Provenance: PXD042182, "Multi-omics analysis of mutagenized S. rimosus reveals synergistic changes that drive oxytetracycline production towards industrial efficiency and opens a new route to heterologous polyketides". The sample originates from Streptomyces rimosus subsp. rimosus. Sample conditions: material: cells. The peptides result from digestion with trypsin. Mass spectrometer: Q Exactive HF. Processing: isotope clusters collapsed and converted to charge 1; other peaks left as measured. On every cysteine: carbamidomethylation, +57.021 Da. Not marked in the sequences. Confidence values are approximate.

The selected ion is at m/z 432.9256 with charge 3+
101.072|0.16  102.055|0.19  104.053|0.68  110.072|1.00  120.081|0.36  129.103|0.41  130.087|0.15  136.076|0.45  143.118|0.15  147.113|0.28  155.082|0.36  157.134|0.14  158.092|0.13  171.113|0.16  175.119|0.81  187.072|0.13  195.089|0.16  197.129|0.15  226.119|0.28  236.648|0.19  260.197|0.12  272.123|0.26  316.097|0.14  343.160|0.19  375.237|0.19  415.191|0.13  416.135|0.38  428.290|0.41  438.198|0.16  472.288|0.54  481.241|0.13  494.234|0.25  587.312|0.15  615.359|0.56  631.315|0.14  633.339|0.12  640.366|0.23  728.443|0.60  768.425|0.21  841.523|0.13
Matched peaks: y1-H2O = 129.103, y1-NH3 = 130.087, a2 = 143.118, y1 = 147.113, b2 = 171.113, y5 = 615.359, y6 = 728.443, y7 = 841.523
Shortlist: {"LGVDAIITNRPK": "90%"}
PTMs: none; Calculated mass: 1295.7561 Da; Precursor error: -0.9 ppm; Cleavages seen: 5 of 11; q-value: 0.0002; Observed mass: 1295.755 Da